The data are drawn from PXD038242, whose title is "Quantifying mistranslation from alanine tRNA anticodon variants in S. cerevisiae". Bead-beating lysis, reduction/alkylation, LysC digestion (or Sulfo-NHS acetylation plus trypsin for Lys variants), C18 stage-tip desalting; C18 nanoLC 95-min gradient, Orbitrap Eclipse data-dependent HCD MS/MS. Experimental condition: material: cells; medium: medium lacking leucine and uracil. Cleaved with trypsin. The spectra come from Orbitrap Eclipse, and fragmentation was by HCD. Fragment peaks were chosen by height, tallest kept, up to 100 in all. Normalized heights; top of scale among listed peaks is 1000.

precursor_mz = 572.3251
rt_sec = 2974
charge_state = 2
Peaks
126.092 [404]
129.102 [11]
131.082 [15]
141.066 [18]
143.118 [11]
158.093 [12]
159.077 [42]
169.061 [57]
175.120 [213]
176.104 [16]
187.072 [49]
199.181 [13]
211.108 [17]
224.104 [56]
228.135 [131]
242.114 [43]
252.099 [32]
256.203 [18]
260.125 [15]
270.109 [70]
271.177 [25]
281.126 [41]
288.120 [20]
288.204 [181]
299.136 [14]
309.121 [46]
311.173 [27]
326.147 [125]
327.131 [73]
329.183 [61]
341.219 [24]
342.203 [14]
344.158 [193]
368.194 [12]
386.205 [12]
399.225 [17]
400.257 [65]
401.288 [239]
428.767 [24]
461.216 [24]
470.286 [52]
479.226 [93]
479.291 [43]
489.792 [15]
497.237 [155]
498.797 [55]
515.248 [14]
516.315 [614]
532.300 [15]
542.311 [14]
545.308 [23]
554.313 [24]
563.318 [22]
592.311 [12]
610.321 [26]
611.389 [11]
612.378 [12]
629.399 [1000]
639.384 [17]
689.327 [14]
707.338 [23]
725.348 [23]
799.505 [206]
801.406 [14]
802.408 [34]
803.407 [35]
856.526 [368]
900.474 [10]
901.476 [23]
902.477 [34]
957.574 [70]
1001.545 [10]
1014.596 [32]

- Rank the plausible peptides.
  1. EGTGK[Acetyl]LDIIR | confident

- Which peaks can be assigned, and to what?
  175.12: y1, 288.20: y2, 401.29: y3, 516.32: y4, 629.40: y5, 799.51: y6, 400.26: y6^2+, 856.53: y7, 428.77: y7^2+, 957.57: y8, 479.29: y8^2+, 1014.60: y9, 187.07: b2, 288.12: b3, 515.25: b5, 158.09: y1-NH3, 271.18: y2-NH3, 611.39: y5-H2O, 612.38: y5-NH3, 470.29: y8-H2O^2+, 498.80: y9-H2O^2+, 169.06: b2-H2O, 270.11: b3-H2O, 327.13: b4-H2O, 497.24: b5-H2O, 610.32: b6-H2O, 725.35: b7-H2O, 159.08: a2, 260.13: a3, 563.32: parent-H2O^2+, 228.14: internal GK[Acetyl], 311.17: internal TGK[Acetyl]-H2O, 329.18: internal TGK[Acetyl], 341.22: internal GK[Acetyl]L, 342.20: internal LDI, 386.21: internal GTGK[Acetyl], 399.23: internal K[Acetyl]LD, 126.09: K(ac)-NH3 immonium, 143.12: K(ac) immonium

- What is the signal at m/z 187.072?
  m/z 187.072 is assigned as b2, that is, the first 2 residues (EG), charge 1+.